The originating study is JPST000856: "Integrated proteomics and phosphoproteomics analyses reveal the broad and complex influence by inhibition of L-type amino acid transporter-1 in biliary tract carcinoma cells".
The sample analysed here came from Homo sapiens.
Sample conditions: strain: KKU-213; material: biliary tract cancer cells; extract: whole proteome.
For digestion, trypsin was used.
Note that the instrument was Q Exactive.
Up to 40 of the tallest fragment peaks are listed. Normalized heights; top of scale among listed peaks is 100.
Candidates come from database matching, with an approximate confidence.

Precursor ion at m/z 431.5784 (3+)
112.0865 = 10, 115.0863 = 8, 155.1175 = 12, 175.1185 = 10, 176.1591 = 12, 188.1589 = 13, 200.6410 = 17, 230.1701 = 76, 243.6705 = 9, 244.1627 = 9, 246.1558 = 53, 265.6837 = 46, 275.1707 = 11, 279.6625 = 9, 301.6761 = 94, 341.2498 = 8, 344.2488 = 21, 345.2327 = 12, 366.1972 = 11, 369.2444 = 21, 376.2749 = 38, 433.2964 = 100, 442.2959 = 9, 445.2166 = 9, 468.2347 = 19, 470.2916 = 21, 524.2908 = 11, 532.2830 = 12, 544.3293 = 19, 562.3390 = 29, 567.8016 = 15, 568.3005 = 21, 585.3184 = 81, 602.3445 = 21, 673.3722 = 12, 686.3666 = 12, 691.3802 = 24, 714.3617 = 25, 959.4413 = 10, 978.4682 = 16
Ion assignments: 376.2749 = y1, 433.2964 = y2, 562.3390 = y3, 691.3802 = y4, 244.1627 = b2^2, 602.3445 = b3, 301.6761 = b3^2, 366.1972 = b4^2, 544.3293 = y3-H2O, 673.3722 = y4-H2O, 470.2916 = b2-NH3, 585.3184 = b3-NH3, 714.3617 = b4-NH3, 112.0865 = R-NH3 immonium, 230.1701 = cleaved tag
Sequence: (tmt)-RTDEEGK(tmt) (99%)
Modifications: a TMT 6/10/11-plex tag on the N-terminus and a TMT 6/10/11-plex tag on K7
Chemical formula: C48[13C]8H95N13[15N]2O19
Calculated monoisotopic mass: 1291.7138 Da
Error: -0.3 ppm
Matched intensity: 59%
Bonds covered: 5 of 6